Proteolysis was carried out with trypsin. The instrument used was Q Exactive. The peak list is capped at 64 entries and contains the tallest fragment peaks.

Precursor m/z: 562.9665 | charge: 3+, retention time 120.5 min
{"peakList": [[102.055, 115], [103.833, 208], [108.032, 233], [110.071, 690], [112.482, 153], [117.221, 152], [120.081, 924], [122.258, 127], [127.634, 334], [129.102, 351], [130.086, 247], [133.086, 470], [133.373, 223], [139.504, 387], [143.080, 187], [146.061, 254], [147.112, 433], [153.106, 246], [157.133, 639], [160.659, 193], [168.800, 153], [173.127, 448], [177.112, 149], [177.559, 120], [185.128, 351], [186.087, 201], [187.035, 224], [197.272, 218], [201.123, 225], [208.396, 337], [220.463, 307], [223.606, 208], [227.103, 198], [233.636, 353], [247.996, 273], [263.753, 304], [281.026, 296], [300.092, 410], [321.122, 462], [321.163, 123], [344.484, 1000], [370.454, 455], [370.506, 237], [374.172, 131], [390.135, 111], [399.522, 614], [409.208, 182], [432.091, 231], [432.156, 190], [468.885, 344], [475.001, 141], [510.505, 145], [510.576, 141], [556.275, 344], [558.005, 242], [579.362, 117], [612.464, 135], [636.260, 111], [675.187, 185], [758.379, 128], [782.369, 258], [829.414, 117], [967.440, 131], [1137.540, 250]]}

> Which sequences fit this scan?
LSVLHGINAPEFFDK
Match probability: 0.99

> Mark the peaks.
E immonium at 102.055 | H immonium at 110.071 | F immonium at 120.081 | y1-H2O at 129.102 | y1-NH3 at 130.086 | y1 at 147.112 | a2 at 173.127 | b2 at 201.123 | internal PEF at 374.172 | y3 at 409.208 | y4 at 556.275 | internal PEFFD at 636.260 | y6 at 782.369 | y8 at 967.440 | y10 at 1137.540

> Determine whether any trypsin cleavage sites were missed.
Missed sites: 0.